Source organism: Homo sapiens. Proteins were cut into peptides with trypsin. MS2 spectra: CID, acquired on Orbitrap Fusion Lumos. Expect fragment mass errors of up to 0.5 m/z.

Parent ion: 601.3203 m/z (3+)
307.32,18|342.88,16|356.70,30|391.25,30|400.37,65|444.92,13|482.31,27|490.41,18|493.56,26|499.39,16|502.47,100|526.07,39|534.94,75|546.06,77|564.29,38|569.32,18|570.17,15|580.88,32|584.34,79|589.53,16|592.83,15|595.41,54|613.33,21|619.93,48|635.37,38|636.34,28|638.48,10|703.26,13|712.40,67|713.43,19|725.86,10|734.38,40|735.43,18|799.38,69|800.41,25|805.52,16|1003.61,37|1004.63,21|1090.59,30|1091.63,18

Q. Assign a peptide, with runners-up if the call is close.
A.
- [+229.1629]-DHMVSPTAVAFLER: confident

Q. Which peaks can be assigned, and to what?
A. y4 (564.29), y5 (635.37), y6 (734.38), y7 (805.52), y9 (1003.61), y9++ (502.47), y10 (1090.59), y10++ (546.06), b2 (482.31), b3 (613.33), b3++ (307.32), b4 (712.40), b4++ (356.70), b5 (799.38), b5++ (400.37), b7++ (499.39), b8++ (534.94), b9++ (584.34), b10++ (619.93), y8-H2O++ (444.92), b7-H2O++ (490.41), b4 M+1 (713.43), y6 M+1 (735.43), b5 M+1 (800.41), y9 M+1 (1004.63), y10 M+1 (1091.63)

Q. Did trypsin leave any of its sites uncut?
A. Missed cleavages: none.

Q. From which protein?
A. Syntaxin-10 (STX10, O60499), residues 104 to 117.

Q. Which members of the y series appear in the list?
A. y4, y5, y6, y7, y9 and y10.